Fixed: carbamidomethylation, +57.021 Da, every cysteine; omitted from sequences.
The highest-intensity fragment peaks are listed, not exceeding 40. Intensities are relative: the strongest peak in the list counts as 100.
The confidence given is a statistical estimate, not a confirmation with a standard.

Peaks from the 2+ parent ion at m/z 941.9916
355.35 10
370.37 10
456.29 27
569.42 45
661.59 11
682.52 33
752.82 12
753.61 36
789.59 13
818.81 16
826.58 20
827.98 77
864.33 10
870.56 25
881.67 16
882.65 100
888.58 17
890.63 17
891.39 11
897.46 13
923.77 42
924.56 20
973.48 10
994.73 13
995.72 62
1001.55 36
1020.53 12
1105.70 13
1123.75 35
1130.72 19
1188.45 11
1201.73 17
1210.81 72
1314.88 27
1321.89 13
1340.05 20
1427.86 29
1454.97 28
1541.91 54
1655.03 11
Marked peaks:
y3: 355.35
y4: 456.29
y5: 569.42
y12-H2O++: 661.59
y6: 682.52
y7: 753.61
y15++: 827.98
b8-H2O: 870.56
y8: 882.65
b8: 888.58
y9: 995.72
b9: 1001.55
y10-H2O: 1105.70
y10: 1123.75
b10: 1130.72
b11: 1201.73
y11: 1210.81
b12: 1314.88
y12-H2O: 1321.89
y12: 1340.05
b13: 1427.86
y13: 1454.97
y14: 1541.91
y15: 1655.03
First choice: VEISDESQIEALLTAEK(+8) - low; or VEISDESQLEALLTAEK(+8) - low
Mass alone cannot separate the I and L versions.

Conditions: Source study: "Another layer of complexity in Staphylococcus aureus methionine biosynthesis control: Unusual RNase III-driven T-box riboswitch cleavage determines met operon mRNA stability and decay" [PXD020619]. Organism(s): Staphylococcus aureus subsp. aureus str. Newman. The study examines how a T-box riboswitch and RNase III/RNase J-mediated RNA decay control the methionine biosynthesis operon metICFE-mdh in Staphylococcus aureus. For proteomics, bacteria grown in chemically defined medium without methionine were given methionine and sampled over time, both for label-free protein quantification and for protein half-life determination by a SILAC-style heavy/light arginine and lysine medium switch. Digestion enzyme: trypsin. Which fragmentation method? CID. Fragment tolerance: 0.5 m/z.